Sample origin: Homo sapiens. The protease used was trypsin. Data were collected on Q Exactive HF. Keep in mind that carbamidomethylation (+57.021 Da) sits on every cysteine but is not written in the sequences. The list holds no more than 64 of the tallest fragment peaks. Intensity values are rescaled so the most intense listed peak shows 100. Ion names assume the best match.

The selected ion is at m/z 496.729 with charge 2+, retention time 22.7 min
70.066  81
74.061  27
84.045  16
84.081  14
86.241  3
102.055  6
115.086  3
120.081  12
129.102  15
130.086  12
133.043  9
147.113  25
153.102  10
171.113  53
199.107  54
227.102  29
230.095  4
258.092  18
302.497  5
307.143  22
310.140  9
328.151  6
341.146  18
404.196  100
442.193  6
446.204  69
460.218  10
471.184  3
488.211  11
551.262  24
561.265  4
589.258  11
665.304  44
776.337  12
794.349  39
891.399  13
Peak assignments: 147.113 (y1) | 307.143 (y2) | 404.196 (y3) | 551.262 (y4) | 665.304 (y5) | 794.349 (y6) | 891.399 (y7) | 446.204 (y7^2) | 199.107 (b2) | 328.151 (b3) | 442.193 (b4) | 589.258 (b5) | 129.102 (y1-H2O) | 130.086 (y1-NH3) | 776.337 (y6-H2O) | 310.140 (b3-H2O) | 74.061 (a1) | 171.113 (a2) | 561.265 (a5) | 488.211 (precursor-NH3^2) | 227.102 (internal-PE) | 230.095 (internal-PC-CO) | 258.092 (internal-PC) | 341.146 (internal-PEN) | 70.066 (P immonium) | 84.045 (E-H2O immonium) | 84.081 (K-NH3 immonium) | 102.055 (E immonium) | 120.081 (F immonium) | 133.043 (C(cam) immonium)
Best match: TPENFPCK
Probability correct: 99%
PTMs: only the fixed ones
Cleavages seen: 7 of 7
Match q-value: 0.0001
Taxon: Homo sapiens
Measured neutral mass: 991.443 Da